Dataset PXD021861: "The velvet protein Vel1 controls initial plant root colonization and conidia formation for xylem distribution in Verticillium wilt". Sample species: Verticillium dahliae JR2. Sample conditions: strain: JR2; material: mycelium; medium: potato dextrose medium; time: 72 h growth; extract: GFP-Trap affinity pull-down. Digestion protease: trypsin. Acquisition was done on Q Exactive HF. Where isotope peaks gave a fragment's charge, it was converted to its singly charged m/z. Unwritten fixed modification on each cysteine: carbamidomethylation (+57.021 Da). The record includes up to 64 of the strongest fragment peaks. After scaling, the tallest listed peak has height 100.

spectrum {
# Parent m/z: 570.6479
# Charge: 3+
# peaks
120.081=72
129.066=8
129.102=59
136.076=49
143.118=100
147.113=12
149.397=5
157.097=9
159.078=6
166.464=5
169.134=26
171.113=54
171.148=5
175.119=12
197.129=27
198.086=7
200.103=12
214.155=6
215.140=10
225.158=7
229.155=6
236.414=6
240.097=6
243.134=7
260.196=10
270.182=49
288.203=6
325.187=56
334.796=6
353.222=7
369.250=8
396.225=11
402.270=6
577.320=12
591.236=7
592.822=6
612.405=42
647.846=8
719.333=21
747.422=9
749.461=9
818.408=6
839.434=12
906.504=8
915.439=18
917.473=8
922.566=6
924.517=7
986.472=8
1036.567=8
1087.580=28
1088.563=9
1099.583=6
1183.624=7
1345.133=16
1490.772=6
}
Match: VGLEQFDATHPIAALK, probability 0.99
Modifications: none
Formula: C78H124N20O23
Theoretical neutral mass: 1708.9148 Da
Precursor mass error: +4.1 ppm
Backbone bonds with an ion: 9 of 15
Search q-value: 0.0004
Stretches of unproven order: V1-G2, E4-Q5, D7-T9, P11-I12
Fragment matches:
- 147.113: y1
- 260.196: y2
- 402.270: y4
- 612.405: y6
- 749.461: y7
- 1036.567: y10
- 1183.624: y11
- 157.097: b2
- 270.182: b3
- 647.846: y12-NH3²⁺
- 129.102: a2
- 369.250: internal-IAAL
- 120.081: immonium F